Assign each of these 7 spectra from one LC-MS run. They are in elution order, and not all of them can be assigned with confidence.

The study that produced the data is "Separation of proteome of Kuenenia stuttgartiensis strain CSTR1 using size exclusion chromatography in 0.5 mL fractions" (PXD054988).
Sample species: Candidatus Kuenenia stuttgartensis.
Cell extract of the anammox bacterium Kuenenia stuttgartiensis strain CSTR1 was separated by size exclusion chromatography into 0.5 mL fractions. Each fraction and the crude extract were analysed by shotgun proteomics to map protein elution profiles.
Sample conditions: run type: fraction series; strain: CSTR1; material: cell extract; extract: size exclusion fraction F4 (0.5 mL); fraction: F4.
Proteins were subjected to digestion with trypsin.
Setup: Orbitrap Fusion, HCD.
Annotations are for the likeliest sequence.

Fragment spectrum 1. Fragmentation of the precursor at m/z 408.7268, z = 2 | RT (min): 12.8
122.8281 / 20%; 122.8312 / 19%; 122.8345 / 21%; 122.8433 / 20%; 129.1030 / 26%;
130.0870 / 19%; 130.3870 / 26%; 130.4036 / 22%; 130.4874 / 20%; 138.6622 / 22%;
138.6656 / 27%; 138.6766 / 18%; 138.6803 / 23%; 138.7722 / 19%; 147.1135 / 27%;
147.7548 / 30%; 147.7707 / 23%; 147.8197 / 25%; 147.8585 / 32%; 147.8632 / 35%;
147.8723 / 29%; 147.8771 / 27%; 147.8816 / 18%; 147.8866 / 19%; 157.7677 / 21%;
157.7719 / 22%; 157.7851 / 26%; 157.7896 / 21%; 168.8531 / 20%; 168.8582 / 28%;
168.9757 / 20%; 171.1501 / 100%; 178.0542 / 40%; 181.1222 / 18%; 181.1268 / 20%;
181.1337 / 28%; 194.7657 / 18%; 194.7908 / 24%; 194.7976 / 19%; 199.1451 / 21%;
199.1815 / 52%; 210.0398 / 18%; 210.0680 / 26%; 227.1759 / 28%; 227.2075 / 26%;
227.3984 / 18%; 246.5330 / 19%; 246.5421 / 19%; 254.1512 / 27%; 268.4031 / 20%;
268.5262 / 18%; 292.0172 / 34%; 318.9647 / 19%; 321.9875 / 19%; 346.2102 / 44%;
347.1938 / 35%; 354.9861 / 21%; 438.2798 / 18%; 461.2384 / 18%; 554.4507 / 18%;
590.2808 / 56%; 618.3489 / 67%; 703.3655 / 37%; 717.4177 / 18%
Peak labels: 147.1135 y1, 346.2102 y4, 461.2384 y5, 590.2808 y6, 703.3655 y7, 227.1759 b2, 129.1030 y1-H2O, 130.0870 y1-NH3, 199.1815 a2
Sequences that fit:
1) IIEDAGAK (confidence 85%)
Theoretical neutral mass: 815.4389 Da; Cleavages seen: 5 of 7; Stretches of unproven order: A5-A7

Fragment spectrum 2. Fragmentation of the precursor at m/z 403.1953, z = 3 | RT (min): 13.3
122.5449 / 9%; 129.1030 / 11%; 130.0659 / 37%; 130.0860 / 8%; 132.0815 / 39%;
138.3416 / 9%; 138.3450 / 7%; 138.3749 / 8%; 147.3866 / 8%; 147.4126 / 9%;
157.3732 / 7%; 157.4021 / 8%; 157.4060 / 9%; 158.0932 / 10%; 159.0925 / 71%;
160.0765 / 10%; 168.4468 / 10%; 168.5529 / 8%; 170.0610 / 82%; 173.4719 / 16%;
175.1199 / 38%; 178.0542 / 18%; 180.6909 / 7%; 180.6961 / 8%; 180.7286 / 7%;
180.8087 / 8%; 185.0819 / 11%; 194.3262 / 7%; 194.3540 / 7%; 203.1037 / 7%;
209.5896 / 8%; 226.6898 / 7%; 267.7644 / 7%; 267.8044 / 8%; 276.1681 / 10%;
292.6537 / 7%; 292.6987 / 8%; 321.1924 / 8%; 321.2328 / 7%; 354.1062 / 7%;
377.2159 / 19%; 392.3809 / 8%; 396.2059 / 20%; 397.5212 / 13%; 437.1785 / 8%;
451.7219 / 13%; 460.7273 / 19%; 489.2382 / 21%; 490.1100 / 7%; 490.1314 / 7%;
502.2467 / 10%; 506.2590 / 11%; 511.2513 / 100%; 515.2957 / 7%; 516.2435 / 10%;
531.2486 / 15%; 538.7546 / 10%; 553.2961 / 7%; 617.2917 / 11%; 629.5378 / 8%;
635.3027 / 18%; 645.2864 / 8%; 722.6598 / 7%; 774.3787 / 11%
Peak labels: 175.1199 y1, 276.1681 y2, 377.2159 y3, 506.2590 y4, 635.3027 y5, 396.2059 y6++, 460.7273 y7++, 511.2513 y8++, 158.0932 y1-NH3, 617.2917 y5-H2O, 774.3787 y6-NH3, 451.7219 y7-H2O++, 502.2467 y8-H2O++, 397.5212 precursor-NH3+++, 203.1037 internal TT, 516.2435 internal TERE, 159.0925 W immonium
Sequences that fit:
1) WTEREETTR (confidence 99%)
Theoretical neutral mass: 1206.5629 Da; Cleavages seen: 8 of 8; Stretches of unproven order: none

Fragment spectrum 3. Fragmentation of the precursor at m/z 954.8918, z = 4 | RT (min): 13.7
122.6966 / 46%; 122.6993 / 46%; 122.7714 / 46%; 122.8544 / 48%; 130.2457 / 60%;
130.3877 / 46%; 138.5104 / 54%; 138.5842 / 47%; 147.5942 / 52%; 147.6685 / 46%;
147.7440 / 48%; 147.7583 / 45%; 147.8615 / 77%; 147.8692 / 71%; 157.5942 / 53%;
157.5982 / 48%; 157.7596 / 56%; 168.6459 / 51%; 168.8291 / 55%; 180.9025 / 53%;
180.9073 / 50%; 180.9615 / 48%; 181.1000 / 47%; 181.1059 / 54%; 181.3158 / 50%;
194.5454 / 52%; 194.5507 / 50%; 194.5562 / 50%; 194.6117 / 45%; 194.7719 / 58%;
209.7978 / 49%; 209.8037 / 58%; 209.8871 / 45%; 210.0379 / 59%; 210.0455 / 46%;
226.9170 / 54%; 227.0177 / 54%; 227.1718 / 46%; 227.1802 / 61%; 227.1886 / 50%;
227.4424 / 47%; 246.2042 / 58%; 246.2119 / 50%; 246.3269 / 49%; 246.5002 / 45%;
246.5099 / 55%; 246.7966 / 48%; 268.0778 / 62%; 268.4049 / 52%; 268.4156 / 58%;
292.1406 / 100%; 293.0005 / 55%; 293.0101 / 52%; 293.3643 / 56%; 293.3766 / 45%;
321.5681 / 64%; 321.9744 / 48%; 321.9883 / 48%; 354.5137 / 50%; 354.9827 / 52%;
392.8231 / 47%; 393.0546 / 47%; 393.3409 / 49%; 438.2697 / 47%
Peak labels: none
Sequences that fit: unassigned

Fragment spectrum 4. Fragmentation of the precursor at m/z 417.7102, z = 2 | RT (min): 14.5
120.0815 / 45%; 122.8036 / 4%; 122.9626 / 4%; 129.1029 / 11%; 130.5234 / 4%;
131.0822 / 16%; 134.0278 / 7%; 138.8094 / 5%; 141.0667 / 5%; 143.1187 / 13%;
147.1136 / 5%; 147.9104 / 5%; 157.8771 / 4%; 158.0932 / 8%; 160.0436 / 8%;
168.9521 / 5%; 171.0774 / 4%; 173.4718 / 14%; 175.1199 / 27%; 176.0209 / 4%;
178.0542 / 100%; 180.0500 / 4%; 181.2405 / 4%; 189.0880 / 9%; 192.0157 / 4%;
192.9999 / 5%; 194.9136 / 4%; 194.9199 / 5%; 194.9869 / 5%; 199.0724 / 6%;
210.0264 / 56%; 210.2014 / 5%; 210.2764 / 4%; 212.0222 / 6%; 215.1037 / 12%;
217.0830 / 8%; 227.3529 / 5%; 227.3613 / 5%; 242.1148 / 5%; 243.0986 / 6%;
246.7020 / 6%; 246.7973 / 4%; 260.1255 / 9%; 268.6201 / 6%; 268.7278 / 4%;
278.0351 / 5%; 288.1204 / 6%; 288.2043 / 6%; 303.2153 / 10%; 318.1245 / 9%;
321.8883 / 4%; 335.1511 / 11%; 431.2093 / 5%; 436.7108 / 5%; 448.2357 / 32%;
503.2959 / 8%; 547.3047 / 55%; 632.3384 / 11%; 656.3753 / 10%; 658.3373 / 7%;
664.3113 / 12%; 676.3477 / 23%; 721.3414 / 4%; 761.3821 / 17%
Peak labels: 175.1199 y1, 288.2043 y2, 448.2357 y3, 547.3047 y4, 676.3477 y5, 288.1204 b3, 158.0932 y1-NH3, 431.2093 y3-NH3, 658.3373 y5-H2O, 141.0667 b2-H2O, 131.0822 a2, 260.1255 a3
Sequences that fit:
1) GTEVC[+57.0215]LR (confidence 30%)
2) GETVC[+57.0215]LR (confidence 25%)

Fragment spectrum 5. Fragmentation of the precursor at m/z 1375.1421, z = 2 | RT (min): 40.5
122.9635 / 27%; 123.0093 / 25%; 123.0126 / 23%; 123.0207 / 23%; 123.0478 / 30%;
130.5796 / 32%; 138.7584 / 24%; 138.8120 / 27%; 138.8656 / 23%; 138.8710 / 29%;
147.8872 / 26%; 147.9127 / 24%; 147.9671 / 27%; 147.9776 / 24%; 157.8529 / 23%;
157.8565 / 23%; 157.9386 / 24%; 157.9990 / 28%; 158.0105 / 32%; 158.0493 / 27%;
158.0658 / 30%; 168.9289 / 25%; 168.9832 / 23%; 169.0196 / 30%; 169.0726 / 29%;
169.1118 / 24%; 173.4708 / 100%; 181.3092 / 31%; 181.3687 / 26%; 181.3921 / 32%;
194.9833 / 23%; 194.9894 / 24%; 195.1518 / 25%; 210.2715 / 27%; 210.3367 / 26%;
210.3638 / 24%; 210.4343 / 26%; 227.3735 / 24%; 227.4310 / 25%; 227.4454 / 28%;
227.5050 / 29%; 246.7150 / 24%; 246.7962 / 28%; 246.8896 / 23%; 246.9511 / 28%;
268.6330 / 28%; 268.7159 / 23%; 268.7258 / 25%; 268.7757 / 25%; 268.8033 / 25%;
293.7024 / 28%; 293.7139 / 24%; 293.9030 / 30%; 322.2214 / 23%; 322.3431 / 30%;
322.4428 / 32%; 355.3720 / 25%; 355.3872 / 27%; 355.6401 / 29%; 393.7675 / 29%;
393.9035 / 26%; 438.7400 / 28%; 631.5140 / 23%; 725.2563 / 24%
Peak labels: none
Sequences that fit: unidentified

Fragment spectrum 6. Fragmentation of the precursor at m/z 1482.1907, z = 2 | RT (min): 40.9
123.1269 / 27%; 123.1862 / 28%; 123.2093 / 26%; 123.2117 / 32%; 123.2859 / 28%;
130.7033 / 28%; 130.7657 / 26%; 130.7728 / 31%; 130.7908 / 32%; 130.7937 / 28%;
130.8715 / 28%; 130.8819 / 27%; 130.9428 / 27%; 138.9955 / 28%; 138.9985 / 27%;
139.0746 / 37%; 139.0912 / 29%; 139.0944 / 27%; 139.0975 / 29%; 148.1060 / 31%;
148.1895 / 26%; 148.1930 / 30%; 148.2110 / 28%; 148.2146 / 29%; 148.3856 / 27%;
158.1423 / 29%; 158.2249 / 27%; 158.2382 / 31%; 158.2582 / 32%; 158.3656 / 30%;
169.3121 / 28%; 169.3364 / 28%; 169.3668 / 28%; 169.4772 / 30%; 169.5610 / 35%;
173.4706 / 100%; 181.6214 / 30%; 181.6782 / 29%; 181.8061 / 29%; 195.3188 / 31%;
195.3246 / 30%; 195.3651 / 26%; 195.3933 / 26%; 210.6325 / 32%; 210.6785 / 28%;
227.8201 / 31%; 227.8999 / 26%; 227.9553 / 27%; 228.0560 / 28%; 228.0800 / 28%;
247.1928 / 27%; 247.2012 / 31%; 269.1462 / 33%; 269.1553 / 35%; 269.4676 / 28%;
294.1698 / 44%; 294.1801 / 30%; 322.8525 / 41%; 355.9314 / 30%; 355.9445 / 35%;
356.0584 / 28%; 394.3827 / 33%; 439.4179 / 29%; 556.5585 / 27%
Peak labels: none
Sequences that fit: unknown

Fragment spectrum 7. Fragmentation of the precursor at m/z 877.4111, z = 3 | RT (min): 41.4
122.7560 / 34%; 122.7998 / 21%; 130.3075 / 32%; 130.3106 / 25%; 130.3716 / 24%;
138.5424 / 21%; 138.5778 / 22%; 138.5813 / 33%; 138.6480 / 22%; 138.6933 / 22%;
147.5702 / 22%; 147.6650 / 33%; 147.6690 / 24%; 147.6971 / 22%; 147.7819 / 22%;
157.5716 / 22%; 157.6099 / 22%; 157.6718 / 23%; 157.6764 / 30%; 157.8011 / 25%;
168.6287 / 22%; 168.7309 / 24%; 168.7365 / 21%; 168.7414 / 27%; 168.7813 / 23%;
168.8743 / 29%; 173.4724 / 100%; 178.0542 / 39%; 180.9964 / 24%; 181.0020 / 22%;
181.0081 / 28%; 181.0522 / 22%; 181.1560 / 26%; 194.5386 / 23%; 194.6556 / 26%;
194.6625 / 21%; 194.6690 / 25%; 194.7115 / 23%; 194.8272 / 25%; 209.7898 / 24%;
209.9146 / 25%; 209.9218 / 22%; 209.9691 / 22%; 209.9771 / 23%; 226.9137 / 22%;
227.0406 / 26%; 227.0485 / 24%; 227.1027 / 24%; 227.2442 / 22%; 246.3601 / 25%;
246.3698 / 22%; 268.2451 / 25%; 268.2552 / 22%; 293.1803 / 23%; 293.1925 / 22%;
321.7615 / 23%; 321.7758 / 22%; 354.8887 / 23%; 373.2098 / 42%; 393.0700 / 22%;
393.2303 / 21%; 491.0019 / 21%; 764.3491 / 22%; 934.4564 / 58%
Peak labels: 138.5813 y2++, 373.2098 y3, 764.3491 y6, 934.4564 y8
Sequences that fit:
1) SGDYAEDLAASMLASTLGIEFDPEK (confidence 40%)